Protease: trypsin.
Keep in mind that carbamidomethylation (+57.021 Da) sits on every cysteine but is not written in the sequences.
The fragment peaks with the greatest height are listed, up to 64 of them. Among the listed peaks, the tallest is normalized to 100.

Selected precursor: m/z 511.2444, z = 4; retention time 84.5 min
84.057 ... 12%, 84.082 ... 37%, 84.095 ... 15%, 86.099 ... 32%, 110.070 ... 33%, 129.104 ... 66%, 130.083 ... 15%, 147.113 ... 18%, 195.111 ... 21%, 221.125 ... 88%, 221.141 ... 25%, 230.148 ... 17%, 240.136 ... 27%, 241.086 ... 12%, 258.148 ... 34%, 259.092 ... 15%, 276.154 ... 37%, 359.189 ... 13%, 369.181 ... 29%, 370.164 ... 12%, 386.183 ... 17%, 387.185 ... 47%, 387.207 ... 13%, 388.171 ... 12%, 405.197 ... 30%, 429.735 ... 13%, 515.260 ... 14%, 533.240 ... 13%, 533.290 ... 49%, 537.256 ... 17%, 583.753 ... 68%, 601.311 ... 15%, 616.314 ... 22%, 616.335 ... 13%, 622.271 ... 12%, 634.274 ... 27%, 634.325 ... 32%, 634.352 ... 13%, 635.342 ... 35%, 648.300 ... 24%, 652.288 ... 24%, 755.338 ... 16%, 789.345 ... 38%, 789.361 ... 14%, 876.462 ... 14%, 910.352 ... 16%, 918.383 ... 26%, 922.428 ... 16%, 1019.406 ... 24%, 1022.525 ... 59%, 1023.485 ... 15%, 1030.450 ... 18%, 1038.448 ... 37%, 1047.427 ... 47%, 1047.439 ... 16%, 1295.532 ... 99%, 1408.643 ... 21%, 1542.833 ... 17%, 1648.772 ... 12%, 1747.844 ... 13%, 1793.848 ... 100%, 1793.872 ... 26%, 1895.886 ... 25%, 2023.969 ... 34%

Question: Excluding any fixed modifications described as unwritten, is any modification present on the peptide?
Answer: No, none to report.

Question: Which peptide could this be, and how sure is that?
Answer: TFHQRHDDEEITKEEK - 99%

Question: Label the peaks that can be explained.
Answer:
- 147.113: y1
- 276.154: y2
- 405.197: y3
- 533.290: y4
- 634.352: y5
- 876.462: y7
- 1793.848: y14
- 386.183: b3
- 922.428: b7
- 583.753: b9^2+
- 1295.532: b10
- 1408.643: b11
- 755.338: b12^2+
- 1895.886: b15
- 129.104: y1-H2O
- 130.083: y1-NH3
- 258.148: y2-H2O
- 387.185: y3-H2O
- 388.171: y3-NH3
- 616.335: y5-H2O
- 429.735: y7-H2O^2+
- 221.125: a2
- 230.148: TK internal
- 241.086: EE-H2O internal
- 259.092: EE internal
- 359.189: TKE internal
- 537.256: QRHD internal
- 84.082: imm K-NH3
- 86.099: imm L/I
- 110.070: imm H